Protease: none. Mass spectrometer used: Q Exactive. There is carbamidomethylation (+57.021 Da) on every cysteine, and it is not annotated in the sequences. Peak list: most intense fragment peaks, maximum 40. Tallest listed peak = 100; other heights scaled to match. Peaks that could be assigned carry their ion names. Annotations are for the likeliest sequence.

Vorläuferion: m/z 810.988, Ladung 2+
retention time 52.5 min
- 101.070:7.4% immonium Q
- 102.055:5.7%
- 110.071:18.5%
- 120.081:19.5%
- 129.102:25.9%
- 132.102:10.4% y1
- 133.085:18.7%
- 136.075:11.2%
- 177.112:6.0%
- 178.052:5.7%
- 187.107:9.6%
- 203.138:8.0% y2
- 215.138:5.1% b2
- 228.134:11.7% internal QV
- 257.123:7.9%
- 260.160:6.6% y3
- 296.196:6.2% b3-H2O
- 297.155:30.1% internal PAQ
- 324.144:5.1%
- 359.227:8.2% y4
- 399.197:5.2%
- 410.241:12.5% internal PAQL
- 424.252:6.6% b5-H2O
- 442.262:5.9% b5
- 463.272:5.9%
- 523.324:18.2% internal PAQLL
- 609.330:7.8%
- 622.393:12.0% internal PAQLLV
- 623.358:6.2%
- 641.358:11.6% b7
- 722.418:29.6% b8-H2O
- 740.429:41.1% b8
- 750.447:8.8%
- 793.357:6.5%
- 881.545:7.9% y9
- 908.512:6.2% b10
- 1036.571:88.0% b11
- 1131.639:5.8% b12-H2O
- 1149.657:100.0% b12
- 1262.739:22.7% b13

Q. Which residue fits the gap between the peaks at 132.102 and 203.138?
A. Subtraction gives 71.036, which matches the residue mass of alanine (A) (71.037).

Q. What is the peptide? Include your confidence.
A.
  LTVGAAQVPAQLLVGAL (prob. 0.99)

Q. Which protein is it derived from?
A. Monocyte differentiation antigen CD14 (CD14, P08571), residues 94 to 110.

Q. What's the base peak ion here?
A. The m/z 1149.657 peak is b12, meaning the first 12 residues (LTVGAAQVPAQL), charge 1+.